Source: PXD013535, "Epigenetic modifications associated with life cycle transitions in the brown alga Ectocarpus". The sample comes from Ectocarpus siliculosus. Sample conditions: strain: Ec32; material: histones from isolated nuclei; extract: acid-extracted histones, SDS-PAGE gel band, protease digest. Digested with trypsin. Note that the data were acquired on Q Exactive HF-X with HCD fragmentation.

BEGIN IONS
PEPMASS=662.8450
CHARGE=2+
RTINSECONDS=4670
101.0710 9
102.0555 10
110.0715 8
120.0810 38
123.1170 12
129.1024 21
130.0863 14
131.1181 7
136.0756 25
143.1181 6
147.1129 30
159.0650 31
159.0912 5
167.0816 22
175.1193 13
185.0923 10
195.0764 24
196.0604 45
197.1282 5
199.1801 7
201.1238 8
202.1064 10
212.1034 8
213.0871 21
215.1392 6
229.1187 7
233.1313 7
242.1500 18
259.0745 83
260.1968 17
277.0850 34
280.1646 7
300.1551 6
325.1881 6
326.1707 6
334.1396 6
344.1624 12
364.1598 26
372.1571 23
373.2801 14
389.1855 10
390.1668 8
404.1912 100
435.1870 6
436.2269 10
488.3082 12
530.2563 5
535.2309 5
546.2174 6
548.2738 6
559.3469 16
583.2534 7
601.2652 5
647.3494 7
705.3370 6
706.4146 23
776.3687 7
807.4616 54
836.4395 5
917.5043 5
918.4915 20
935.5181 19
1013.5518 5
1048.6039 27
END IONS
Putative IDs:
1. EM[Oxidation]LQTFADLLK	99%
Mods: oxidation on M2
Formula: C59H97N13O19S
Calculated mass: 1323.6744 Da
Share of listed intensity explained: 55%
Taxon: Ectocarpus siliculosus
Precursor neutral mass: 1323.675 Da
Stretches of unproven order: E1-M2
Marked peaks: 259.0745 -> b2-H2O; 807.4616 -> y7; 120.0810 -> imm F; 277.0850 -> b2; 147.1129 -> y1; 1048.6039 -> y9; 706.4146 -> y6; 372.1571 -> b3-H2O; 129.1024 -> y1-H2O; 213.0871 -> b2-CH4SO; 918.4915 -> y8-NH3; 935.5181 -> y8; 242.1500 -> int LQ; 260.1968 -> y2; 559.3469 -> y5; 373.2801 -> y3; 130.0863 -> y1-NH3; 488.3082 -> y4; 102.0555 -> a1; 389.1855 -> int M[Oxidation]LQ; 101.0710 -> imm Q; 201.1238 -> int DL-CO; 390.1668 -> b3; 229.1187 -> int DL; 435.1870 -> int TFAD; 334.1396 -> int FAD; 326.1707 -> b3-CH4SO; 300.1551 -> int ADL; 917.5043 -> y8-H2O; 601.2652 -> b5-H2O